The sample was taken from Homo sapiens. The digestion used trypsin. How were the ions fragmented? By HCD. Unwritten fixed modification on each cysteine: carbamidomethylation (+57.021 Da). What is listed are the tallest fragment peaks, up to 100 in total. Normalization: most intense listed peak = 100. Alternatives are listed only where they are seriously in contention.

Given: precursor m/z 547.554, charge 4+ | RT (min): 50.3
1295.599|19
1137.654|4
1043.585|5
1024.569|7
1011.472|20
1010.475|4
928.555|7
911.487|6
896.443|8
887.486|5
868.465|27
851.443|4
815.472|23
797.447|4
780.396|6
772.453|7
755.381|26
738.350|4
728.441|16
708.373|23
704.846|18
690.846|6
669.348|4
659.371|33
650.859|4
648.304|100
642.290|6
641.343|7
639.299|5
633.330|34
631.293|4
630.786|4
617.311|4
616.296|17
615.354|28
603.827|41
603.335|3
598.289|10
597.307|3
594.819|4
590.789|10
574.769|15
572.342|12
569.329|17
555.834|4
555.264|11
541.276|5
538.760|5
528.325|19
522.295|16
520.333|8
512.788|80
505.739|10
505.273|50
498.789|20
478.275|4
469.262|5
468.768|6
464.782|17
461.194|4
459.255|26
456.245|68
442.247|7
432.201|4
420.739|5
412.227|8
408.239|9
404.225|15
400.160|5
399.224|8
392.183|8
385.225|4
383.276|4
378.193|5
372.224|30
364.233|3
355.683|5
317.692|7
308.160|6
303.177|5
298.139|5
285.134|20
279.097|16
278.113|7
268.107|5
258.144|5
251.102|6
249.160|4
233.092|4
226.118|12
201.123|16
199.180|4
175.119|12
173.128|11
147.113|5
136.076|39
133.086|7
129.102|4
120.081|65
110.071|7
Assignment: RLIHNYNLIYN(deam)LSLSPQK
Chance of being right: 99%
Modifications: deamidation on N11; Elemental formula: C100H159N27O28; Intensity explained: 31%; Cleavages seen: 14 of 17; From protein: Uncharacterized protein C1orf87 (C1orf87, Q8N0U7); Position in protein: 503-520; Taxon: Homo sapiens; Neutral mass: 2186.187 Da
Interpreted peaks:
- 512.788: b8++
- 456.245: b7++
- 136.076: Imm-Y
- 659.371: y6+
- 372.224: y3+
- 459.255: y4+
- 708.373: b11++
- 569.329: b9++
- 572.342: y5+
- 399.224: b6++
- 520.333: b4+
- 392.183: int. IYN(deam)
- 1024.569: b8+
- 110.071: Imm-H
- 317.692: b5++
- 772.453: y7+
- 911.487: b7+
- 147.113: y1+
- 887.486: y8+
- 258.144: y2-NH3+
- 478.275: int. LIHN
- 650.859: b10++
- 1137.654: b9+
- 129.102: y1-H2O+
- 383.276: b3+
- 797.447: b6+
- 364.233: int. LIH